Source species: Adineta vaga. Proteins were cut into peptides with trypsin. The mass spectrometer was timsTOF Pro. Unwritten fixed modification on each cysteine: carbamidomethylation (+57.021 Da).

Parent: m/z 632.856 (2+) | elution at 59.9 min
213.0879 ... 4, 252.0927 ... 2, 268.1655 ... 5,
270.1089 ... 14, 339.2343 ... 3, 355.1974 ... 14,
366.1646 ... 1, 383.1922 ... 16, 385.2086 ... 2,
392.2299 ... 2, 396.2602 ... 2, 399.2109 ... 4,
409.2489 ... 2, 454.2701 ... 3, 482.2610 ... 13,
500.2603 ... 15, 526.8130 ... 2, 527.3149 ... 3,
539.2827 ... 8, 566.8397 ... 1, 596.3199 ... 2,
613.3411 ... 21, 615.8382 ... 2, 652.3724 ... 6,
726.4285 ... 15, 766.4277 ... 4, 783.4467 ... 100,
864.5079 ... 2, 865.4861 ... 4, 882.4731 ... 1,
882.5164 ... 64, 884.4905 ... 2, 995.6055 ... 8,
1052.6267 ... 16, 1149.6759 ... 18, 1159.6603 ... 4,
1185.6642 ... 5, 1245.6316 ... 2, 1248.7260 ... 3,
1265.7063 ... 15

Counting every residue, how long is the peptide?
The peptide is 12 residues long.

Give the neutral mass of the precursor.
1263.697 Da. Working: subtract the proton mass 1.00728 from the m/z, then multiply by 2.

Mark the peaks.
- 399.2109: y3 +SHR
- 500.2603: y4 +T
- 613.3411: y5 +L
- 726.4285: y6 +L
- 783.4467: y7 +G
- 392.2299: y7(2+)
- 882.5164: y8 +V
- 995.6055: y9 +L
- 1052.6267: y10 +G
- 526.8130: y10(2+)
- 1149.6759: y11 +P
- 213.0879: b2 +DP
- 270.1089: b3 +G
- 383.1922: b4 +L
- 482.2610: b5 +V
- 539.2827: b6 +G
- 652.3724: b7 +L
- 596.3199: y5-NH3
- 355.1974: y6-NH3(2+)
- 766.4277: y7-NH3
- 864.5079: y8-H2O
- 865.4861: y8-NH3
- 454.2701: a5
- 268.1655: int(PGL)
- 527.3149: y10(2+)+i

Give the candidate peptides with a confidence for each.
DPGLVGLLTSHR
P(correct): 0.99

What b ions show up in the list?
b2, b3, b4, b5, b6 and b7.

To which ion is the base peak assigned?
The ion at m/z 783.4467 is y7, corresponding to the last 7 residues (GLLTSHR), charge 1+.

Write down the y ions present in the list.
y3, y4, y5, y6, y7, y8, y9, y10 and y11.

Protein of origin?
Dihydrolipoyllysine-residue succinyltransferase component of 2-oxoglutarate dehydrogenase complex, mitochondrial (EDS130_LOCUS27637, A0A814ZPE4, Adineta ricciae), residues 237 to 248 (not unique: other genes encoding it, 2).